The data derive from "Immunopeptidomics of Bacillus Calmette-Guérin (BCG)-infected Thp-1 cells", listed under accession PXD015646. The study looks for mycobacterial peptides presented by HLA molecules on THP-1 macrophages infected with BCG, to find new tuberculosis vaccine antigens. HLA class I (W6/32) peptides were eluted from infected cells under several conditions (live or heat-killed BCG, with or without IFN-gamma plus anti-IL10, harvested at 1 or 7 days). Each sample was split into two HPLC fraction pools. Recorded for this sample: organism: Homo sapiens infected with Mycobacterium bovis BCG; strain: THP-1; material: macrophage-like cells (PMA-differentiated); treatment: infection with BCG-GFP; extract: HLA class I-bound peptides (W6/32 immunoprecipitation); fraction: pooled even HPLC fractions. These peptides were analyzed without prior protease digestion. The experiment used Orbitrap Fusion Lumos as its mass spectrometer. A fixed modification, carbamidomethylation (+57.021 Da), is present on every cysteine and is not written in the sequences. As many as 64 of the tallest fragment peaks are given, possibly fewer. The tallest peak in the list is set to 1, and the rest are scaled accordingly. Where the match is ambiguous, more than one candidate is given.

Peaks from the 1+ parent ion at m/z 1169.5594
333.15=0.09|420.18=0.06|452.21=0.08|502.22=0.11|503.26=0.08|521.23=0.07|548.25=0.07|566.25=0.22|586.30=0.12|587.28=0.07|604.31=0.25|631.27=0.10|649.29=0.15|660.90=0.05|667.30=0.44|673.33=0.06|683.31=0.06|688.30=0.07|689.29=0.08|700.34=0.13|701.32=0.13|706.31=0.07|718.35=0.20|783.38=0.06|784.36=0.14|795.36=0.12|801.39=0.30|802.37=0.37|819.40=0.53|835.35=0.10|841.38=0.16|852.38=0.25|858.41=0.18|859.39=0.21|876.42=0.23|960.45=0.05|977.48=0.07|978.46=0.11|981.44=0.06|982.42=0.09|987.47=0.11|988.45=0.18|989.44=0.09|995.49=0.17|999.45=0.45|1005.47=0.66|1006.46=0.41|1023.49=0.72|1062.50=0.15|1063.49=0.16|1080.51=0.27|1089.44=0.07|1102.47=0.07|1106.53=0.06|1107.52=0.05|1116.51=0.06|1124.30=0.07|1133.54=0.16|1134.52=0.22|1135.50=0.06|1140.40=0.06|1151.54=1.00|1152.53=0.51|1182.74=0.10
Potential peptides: {"GLFGQTNTGFGA": "99%"}
Bonds covered: 10 of 11 | Protein: Nuclear pore complex protein Nup98-Nup96 (NUP98, P52948) | Location: 348-359 | Neutral mass: 1168.552 Da | Order not fixed by the main ion series: G1-L2
Fragment annotation:
parent-18 1151.54
b10 1023.49
b10-18 1005.47
b8 819.40
parent-17 1152.53
y10 999.45
y7 667.30
b10-17 1006.46
b8-17 802.37
b8-18 801.39
b11 1080.51
y9 852.38
b6 604.31
b9 876.42
y6 566.25
b9-17 859.39
b7 718.35
b9-18 858.41
a10 995.49
b11-17 1063.49
b11-18 1062.50
y7-18 649.29
b7-18 700.34
b7-17 701.32
b6-18 586.30
y8 795.36
y9-17 835.35
y4-18 333.15
y10-17 982.42
y5 452.21
b5 503.26
y6-18 548.25
b6-17 587.28
y10-18 981.44
internal-NTGF 420.18